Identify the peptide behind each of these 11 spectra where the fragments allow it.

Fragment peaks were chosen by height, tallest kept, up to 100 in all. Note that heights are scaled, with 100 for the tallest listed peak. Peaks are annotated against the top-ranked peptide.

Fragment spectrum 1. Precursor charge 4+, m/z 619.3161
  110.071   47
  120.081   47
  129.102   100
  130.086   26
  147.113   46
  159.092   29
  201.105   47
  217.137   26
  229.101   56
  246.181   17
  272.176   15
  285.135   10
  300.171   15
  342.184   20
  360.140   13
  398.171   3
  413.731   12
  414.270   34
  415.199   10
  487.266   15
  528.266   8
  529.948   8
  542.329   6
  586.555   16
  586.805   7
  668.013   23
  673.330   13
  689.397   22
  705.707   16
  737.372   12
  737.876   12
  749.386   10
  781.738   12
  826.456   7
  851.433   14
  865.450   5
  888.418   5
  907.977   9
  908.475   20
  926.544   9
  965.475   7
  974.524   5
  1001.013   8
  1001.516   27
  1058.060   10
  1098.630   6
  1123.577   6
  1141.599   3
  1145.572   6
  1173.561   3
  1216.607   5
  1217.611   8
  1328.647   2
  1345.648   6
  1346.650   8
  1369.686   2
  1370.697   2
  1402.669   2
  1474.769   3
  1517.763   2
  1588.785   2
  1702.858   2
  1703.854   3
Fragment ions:
y1 +K 147.113
y2 +V 246.181
y4 +PA 414.270
y5 +Q 542.329
y6 +F 689.397
y7 +H 826.456
y7^2+ 413.731
y8^2+ +F 487.266
y10 +GD 1145.572
y11 +A 1216.607
y12 +E 1345.648
y12^2+ 673.330
y13^2+ +K 737.372
y15^2+ +DL 851.433
y16^2+ +L 907.977
y17^2+ +W 1001.013
b2 +MP 229.101
b3 +M 360.140
y1-H2O 129.102
y1-NH3 130.086
a2 201.105
IW-CO internal 272.176
FH internal 285.135
IW internal 300.171
PMI internal 342.184
WLD internal 415.199
PMIW internal 528.266
H immonium 110.071
F immonium 120.081
W immonium 159.092
y13^2+ iso1 737.876
y16^2+ iso1 908.475
y17^2+ iso1 1001.516
y11 iso1 1217.611
y12 iso1 1346.650
Best candidate: MPMIWLDLKEAGDFHFQPAVK picked at isotope +1 (99%)
Formula: C116H173N27O29S2; Calculated monoisotopic mass: 2472.2334 Da; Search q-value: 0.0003; From protein: Tyrosine-protein phosphatase non-receptor type 23 (PTPN23, Q9H3S7); Observed mass: 2473.235 Da (M+1 peak)

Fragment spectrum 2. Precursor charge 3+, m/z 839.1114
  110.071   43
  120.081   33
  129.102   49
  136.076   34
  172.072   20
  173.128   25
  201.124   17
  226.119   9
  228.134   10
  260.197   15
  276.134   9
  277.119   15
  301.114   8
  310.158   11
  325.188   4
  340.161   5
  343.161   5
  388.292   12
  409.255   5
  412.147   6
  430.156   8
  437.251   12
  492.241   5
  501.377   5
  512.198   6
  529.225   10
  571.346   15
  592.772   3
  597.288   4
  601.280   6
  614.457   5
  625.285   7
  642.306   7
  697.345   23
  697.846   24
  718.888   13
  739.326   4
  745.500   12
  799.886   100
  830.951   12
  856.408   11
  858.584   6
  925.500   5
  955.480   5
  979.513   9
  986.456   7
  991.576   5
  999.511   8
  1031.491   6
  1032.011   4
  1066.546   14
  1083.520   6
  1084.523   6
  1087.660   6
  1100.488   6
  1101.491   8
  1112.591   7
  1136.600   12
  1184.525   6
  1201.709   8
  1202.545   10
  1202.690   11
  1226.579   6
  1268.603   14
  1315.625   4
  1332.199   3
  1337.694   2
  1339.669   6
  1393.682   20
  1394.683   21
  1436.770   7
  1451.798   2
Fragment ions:
y2 +LK 260.197
y3 +K 388.292
y4 +I 501.377
y5 +L 614.457
y6 +M 745.500
y7 +I 858.584
y9 +ND 1087.660
y10 +N 1201.709
b2 +SI 201.124
b4 +VH 437.251
b9 986.456
b11^2+ +NT 601.280
y1-H2O 129.102
b11-NH3 1184.525
b11-NH3^2+ 592.772
a2 173.128
a4 409.255
NDI internal 343.161
H immonium 110.071
Y immonium 136.076
Best candidate: SIVHPSYN[Deamidated]SNTLNNDIMLIKLK (85%); SIVHPSYNSN[Deamidated]TLNNDIMLIKLK (5%)
Localization is not certain.
Formula: C111H183N29O35S; Calculated monoisotopic mass: 2514.3152 Da; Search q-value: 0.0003; From protein: Serine protease 1 (PRSS1, P00760); Observed mass: 2514.312 Da

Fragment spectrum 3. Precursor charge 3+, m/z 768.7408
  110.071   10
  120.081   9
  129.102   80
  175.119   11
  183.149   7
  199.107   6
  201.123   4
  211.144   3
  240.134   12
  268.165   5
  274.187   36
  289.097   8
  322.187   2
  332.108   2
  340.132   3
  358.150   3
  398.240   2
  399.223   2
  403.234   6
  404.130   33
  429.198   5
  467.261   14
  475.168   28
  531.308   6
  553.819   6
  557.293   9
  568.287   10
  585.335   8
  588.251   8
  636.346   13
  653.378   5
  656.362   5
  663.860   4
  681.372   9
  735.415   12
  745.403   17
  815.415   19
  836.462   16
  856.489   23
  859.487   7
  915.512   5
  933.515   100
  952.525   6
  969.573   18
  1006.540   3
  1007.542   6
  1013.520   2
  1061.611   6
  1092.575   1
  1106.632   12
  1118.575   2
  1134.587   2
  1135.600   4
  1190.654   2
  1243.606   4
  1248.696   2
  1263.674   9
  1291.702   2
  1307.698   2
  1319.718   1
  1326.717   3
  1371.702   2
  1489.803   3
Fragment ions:
y1 +R 175.119
y2 +F 322.187
y5 +TVN 636.346
y6 +V 735.415
y7 +T 836.462
y8 +P 933.515
y8^2+ 467.261
y9 +K 1061.611
y9^2+ 531.308
y10 +E 1190.654
y11 +T 1291.702
y13 +PT 1489.803
y13^2+ 745.403
b3 +C[Pyro-carbamidomethyl]LM[Oxidation] 404.130
b4 +A 475.168
b5 +L 588.251
b7 +KV 815.415
b9 +PT 1013.520
b11 +TE 1243.606
b12 +K 1371.702
b3-CH4SO 340.132
b12-CH4SO 1307.698
PT internal 199.107
TV internal 201.123
VPTT internal 399.223
PTTE internal 429.198
PTTEK internal 557.293
F immonium 120.081
Best candidate: C[Pyro-carbamidomethyl]LM[Oxidation]ALKVPTTEKPTVTVNFR (75%)
Observed mass: 2303.201 Da

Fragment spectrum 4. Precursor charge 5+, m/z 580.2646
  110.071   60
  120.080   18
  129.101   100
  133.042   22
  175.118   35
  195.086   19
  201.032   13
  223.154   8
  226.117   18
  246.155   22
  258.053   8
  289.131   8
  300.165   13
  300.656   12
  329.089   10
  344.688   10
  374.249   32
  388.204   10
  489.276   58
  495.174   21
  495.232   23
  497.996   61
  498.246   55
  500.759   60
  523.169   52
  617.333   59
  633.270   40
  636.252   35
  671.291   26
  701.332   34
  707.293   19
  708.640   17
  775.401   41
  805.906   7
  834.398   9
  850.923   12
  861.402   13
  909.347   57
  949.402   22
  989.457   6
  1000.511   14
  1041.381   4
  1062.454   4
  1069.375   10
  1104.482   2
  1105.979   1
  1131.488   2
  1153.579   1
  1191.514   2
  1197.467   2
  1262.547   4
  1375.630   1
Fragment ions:
y1 +R 175.118
y2 +A 246.155
y3 +K 374.249
y4 +D 489.276
y5 +Q 617.333
y6^2+ +A 344.688
y7 +S 775.401
y7^2+ 388.204
y9 +PQ 1000.511
y9^2+ 500.759
y15^2+ 850.923
b2 +C[Pyro-carbamidomethyl]G 201.032
b3 +G 258.053
b4 +A 329.089
b6 +GH 523.169
b7 +I 636.252
b8 +A 707.293
b10 +SD 909.347
b11 +C[Carbamidomethyl] 1069.375
b12 +K 1197.467
b18^2+ 949.402
b18^3+ 633.270
y5-H2O^2+ 300.165
y5-NH3^2+ 300.656
a6 495.174
a11 1041.381
GH internal 195.086
PQ internal 226.117
C[Carbamidomethyl]K internal 289.131
H immonium 110.071
F immonium 120.080
C(cam) immonium 133.042
Best candidate: C[Pyro-carbamidomethyl]GGAGHIASDC[Carbamidomethyl]KFQRPGDPQSAQDKAR (75%)
Observed mass: 2896.287 Da

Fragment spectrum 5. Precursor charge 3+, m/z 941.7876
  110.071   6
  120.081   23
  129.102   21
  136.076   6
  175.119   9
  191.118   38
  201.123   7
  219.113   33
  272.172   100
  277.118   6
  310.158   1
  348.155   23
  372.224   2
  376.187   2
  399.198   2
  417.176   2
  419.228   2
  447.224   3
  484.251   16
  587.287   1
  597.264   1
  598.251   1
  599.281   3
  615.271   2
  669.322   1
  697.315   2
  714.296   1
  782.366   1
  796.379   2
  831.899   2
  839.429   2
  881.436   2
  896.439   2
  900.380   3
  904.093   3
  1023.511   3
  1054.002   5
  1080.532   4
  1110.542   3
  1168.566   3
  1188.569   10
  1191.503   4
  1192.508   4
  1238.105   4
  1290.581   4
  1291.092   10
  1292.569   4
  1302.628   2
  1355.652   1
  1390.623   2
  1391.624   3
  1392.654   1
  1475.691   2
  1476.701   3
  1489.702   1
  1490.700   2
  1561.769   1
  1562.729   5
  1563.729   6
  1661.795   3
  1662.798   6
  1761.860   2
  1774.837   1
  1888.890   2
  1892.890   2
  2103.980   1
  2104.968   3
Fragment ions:
y1 +R 175.119
y2 +P 272.172
y4 +PD 484.251
y5 +D 599.281
y6 +D 714.296
y7 +W 900.380
y9 +YQ 1191.503
y10 +V 1290.581
y12 +GK 1475.691
y13 +S 1562.729
y14 +V 1661.795
y19^2+ 1080.532
y21^2+ +SE 1188.569
y22^2+ +V 1238.105
y23^2+ +E 1302.628
b2 +AF 219.113
b3 +E 348.155
b4 +V 447.224
a2 191.118
a4 419.228
FE internal 277.118
VSGK internal 372.224
FEV internal 376.187
F immonium 120.081
Y immonium 136.076
y9 iso1 1192.508
y12 iso1 1476.701
y13 iso1 1563.729
y14 iso1 1662.798
Best candidate: AFEVSEN[Deamidated]GNLVVSGKVYQWDDPDPR picked at isotope +1 (45%); AFEVSENGN[Deamidated]LVVSGKVYQWDDPDPR picked at isotope +1 (45%)
From protein: Fatty acid synthase (FASN, P49327); Observed mass: 2822.341 Da (M+1 peak)

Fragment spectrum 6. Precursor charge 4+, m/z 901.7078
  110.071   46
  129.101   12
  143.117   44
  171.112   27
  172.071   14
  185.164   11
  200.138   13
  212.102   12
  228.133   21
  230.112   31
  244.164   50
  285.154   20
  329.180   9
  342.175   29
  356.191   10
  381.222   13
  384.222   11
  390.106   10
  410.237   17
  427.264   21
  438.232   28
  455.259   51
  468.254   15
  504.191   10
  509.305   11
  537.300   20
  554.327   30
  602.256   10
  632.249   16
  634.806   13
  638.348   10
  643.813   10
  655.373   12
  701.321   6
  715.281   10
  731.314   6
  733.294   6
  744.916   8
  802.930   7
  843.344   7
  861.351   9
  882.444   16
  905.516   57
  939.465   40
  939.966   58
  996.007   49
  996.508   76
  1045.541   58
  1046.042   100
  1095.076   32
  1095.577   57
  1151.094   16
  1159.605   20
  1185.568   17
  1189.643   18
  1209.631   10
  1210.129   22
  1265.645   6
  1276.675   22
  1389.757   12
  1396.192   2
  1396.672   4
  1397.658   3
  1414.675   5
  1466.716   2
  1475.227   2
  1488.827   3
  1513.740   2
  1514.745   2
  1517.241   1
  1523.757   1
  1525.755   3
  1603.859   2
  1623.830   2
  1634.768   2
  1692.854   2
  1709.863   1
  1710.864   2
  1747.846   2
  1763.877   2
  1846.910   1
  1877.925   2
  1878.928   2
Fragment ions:
y2 +PK 244.164
y3 +H 381.222
y4 +S 468.254
y8 905.516
y10 +HF 1189.643
y11 +S 1276.675
y12 +L 1389.757
y13 +V 1488.827
y13^2+ 744.916
y14 +D 1603.859
y15 +C[Carbamidomethyl] 1763.877
y15^2+ 882.444
y16 +N 1877.925
y16^2+ 939.465
y17^2+ +L 996.007
y18^2+ +V 1045.541
y19^2+ +V 1095.076
y21^2+ +TQ 1209.631
b2 +AV 171.112
b3 +G 228.133
b4 +N 342.175
b5 +I 455.259
b6 +V 554.327
b7 +T 655.373
b12 1185.568
b14 +TQ 1414.675
b15 +V 1513.740
y1-H2O 129.101
b5-NH3 438.232
b6-NH3 537.300
b7-NH3 638.348
b14-H2O 1396.672
b14-NH3 1397.658
a2 143.117
a3 200.138
a5 427.264
GN internal 172.071
PN internal 212.102
QT internal 230.112
GNI internal 285.154
TQV internal 329.180
VGNI internal 384.222
NC[Carbamidomethyl]D internal 390.106
H immonium 110.071
y16^2+ iso1 939.966
y17^2+ iso1 996.508
y18^2+ iso1 1046.042
y19^2+ iso1 1095.577
y21^2+ iso1 1210.129
b15 iso1 1514.745
y16 iso1 1878.928
Best candidate: AVGNIVTGTDEQTQVVLNC[Carbamidomethyl]DVLSHFPNLLSHPK picked at isotope +1 (80%)
Observed mass: 3602.802 Da (M+1 peak)

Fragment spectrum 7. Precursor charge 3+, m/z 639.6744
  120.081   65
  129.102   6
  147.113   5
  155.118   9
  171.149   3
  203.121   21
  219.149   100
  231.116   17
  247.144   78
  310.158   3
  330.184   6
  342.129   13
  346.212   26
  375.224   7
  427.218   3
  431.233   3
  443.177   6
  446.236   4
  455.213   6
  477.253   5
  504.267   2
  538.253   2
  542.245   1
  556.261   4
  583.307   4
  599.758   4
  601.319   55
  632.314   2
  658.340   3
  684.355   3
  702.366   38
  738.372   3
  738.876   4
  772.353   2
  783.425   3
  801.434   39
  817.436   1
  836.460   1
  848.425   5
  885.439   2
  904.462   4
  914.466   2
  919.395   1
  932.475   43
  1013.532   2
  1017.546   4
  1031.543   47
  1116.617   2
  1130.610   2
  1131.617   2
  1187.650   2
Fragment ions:
y4 446.236
y5 +W 632.314
y7 +GK 817.436
y8 +S 904.462
y9 +L 1017.546
y10 +V 1116.617
y11 +A 1187.650
y13^2+ +C[Carbamidomethyl]Q 738.372
y13^2+ iso1 738.876
Best candidate: IDLVC[Carbamidomethyl]QAVLSGKWPSSR picked at isotope +1 (90%)
Formula: C84H138N24O25S; Calculated monoisotopic mass: 1914.9986 Da; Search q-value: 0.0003; From protein: Chromodomain-helicase-DNA-binding protein 8 (CHD8, Q9HCK8); Observed mass: 1916.001 Da (M+1 peak)

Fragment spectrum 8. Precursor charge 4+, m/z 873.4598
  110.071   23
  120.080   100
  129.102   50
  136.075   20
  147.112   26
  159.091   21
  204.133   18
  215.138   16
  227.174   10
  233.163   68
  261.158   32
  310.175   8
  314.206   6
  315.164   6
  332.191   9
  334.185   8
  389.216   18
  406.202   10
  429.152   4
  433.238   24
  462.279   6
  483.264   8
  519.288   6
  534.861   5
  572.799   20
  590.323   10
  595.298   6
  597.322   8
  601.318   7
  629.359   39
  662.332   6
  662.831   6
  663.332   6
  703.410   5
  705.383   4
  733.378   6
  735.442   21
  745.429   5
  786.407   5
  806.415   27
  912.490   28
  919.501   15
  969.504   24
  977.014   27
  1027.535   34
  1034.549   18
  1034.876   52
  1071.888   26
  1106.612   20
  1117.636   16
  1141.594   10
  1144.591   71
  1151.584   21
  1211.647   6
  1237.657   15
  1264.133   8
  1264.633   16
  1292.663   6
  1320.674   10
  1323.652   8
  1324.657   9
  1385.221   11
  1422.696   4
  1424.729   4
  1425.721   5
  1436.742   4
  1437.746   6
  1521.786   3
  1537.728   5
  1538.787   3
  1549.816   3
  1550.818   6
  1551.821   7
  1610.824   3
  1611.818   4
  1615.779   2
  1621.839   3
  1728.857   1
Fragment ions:
y1 +K 147.112
y2 +G 204.133
y3 +Q 332.191
y4 +T 433.238
y6 +PV 629.359
y8 +PW 912.490
y9 +D 1027.535
y12 +LQ[Deamidated]R 1425.721
y14 +GE 1611.818
y14^2+ 806.415
y16^2+ +LL 919.501
y17^2+ +D 977.014
y22^2+ 1264.133
y23^2+ +I 1320.674
y27^3+ 1034.549
b2 +FL 261.158
b3 +Q 389.216
y1-H2O 129.102
y3-NH3 315.164
b6-NH3 705.383
b24-NH3^2+ 1422.696
a2 233.163
LT internal 215.138
LL internal 227.174
PVH internal 334.185
PVHK internal 462.279
H immonium 110.071
F immonium 120.080
W immonium 159.091
y27^3+ iso1 1034.876
y22^2+ iso1 1264.633
Best candidate: FLQPVHKIDMNLTDLLGELQ[Deamidated]RDPWPVTQGK picked at isotope +1 (50%); FLQPVHKIDMN[Deamidated]LTDLLGELQRDPWPVTQGK picked at isotope +1 (40%)
From protein: Protein transport protein Sec23B (SEC23B, Q15437); Observed mass: 3489.810 Da (M+1 peak)

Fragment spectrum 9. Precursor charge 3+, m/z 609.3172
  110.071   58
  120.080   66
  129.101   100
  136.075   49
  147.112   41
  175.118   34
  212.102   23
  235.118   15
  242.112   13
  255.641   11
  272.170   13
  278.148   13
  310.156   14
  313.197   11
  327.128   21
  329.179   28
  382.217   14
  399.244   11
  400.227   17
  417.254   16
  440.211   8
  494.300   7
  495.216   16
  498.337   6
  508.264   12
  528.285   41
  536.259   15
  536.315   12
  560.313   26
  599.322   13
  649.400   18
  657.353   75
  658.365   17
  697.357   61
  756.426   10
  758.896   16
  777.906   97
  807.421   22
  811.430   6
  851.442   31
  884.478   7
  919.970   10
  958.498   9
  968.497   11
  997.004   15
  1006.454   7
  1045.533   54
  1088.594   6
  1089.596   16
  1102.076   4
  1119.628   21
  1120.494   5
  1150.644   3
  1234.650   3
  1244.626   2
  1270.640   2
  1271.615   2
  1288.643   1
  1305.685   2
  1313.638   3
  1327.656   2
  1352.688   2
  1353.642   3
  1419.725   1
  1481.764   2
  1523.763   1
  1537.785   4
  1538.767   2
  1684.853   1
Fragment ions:
y1 +R 175.118
y4 +FTI 536.315
y5 +L 649.400
y9 1119.628
y9^2+ 560.313
y10 +D 1234.650
y11 +A 1305.685
y12 +N 1419.725
y13^2+ +P 758.896
y14^2+ +P 807.421
b2 +NP 212.102
b12-H2O 1271.615
F immonium 120.080
Best candidate: NPPPNADPNMKLFTIR picked at isotope +1 (99%)
Formula: C81H129N23O23S; Calculated monoisotopic mass: 1823.9352 Da; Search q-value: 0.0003; From protein: Far upstream element-binding protein 1 (FUBP1, Q96AE4); Observed mass: 1824.930 Da (M+1 peak)

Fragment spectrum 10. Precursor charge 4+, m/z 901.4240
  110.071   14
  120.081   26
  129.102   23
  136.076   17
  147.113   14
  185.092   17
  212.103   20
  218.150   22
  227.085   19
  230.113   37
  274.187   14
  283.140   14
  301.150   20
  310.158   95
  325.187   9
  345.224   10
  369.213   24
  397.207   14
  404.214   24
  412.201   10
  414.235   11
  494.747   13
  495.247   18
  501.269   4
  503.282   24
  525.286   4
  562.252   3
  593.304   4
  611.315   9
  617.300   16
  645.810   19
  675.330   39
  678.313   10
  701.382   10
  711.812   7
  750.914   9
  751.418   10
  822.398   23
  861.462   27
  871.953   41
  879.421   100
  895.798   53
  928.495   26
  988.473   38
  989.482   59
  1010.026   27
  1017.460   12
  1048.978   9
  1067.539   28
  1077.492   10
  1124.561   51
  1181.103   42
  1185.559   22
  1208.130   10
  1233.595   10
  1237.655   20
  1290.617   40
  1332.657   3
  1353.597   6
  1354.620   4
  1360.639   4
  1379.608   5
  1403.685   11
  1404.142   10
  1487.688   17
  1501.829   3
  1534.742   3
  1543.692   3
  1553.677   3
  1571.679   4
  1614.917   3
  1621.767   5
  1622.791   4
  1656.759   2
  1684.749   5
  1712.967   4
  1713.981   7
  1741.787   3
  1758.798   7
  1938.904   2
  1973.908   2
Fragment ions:
y1 +K 147.113
y2 +A 218.150
y4 +GE 404.214
y5 +V 503.282
y7 +GD 675.330
y8 +F 822.398
y9 +G 879.421
y10 +K[Biotin] 1233.595
y10^2+ 617.300
y11 +G 1290.617
y11^2+ 645.810
y12 +L 1403.685
y13 +M 1534.742
y14 +S 1621.767
y17 +SMV 1938.904
y27^2+ 1487.688
b2 +QT 230.113
b3 +A 301.150
b4 +I 414.235
b5 +S 501.269
b23^2+ 1185.559
y1-H2O 129.102
b2-H2O 212.103
b3-H2O 283.140
b4-NH3 397.207
b6-H2O 611.315
b31-NH3^2+ 1684.749
LGK[Biotin] internal 525.286
H immonium 110.071
F immonium 120.081
Best candidate: QTAISQPASGNTFSHHSMVSMLGK[Biotin]GFGDVGEAK (90%)
Formula: C154H240N44O50S3; Calculated monoisotopic mass: 3601.6752 Da; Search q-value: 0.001; From protein: Ubiquitin-associated protein 2-like (UBAP2L, Q14157); Observed mass: 3601.667 Da

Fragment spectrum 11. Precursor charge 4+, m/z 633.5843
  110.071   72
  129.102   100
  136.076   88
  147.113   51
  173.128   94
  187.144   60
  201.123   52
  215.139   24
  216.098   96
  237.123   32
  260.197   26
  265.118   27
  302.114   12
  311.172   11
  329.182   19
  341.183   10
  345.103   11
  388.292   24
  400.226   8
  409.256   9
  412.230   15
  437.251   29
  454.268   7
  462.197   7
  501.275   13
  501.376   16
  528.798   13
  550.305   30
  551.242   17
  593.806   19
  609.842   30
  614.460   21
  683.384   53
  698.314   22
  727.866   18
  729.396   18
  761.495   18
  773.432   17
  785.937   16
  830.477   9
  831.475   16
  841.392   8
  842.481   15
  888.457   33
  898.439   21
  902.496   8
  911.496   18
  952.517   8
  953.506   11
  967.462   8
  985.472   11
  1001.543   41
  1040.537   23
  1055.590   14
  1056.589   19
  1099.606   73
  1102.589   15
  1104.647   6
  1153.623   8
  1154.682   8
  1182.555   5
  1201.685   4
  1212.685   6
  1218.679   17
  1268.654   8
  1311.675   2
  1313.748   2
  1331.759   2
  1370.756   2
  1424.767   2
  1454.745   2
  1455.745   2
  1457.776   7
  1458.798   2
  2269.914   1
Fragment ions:
y1 +K 147.113
y2 +L 260.197
y3 +K 388.292
y4 +I 501.376
y5 +L 614.460
y6 +M[Oxidation] 761.495
y10 1218.679
y10^2+ 609.842
y11 +L 1331.759
b2 +SI 201.123
b4 +VH 437.251
b6^2+ +PS 311.172
b8 +YN 898.439
b9 +S 985.472
y1-H2O 129.102
y10-CH4SO 1154.682
y11-H2O 1313.748
b9-H2O 967.462
b11-H2O 1182.555
a2 173.128
a4 409.256
NTL internal 329.182
NN[Deamidated]D internal 345.103
PSYN internal 462.197
H immonium 110.071
Y immonium 136.076
Best candidate: SIVHPSYNSNTLNN[Deamidated]DIM[Oxidation]LIKLK (80%); SIVHPSYNSNTLN[Deamidated]NDIM[Oxidation]LIKLK (15%)
Localization is not certain.
From protein: Serine protease 1 (PRSS1, P00760); Observed mass: 2530.308 Da

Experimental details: The sample originates from Homo sapiens. Proteolysis was carried out with trypsin. The technique used to fragment the peptides was HCD.